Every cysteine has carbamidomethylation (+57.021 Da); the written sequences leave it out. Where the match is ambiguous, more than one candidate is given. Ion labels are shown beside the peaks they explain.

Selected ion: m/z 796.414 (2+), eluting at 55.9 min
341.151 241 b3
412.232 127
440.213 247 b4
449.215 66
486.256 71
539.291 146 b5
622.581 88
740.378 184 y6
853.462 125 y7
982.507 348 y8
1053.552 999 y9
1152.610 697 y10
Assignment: [Formyl]-TNPVVAEIFSLMSR (confidence 35%)
Measured neutral mass: 1590.813 Da

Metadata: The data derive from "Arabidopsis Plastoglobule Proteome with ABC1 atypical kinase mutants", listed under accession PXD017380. The analysed material came from Arabidopsis thaliana. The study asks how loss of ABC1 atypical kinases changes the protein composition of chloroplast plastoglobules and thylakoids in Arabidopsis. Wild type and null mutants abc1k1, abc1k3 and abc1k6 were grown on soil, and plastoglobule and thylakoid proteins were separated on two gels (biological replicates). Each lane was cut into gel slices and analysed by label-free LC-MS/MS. Conditions of this sample: strain: Col-0; time: 2.5 weeks growth; medium: soil, 16 hour photoperiod. Protease for the digest: trypsin. Instrument | Q Exactive.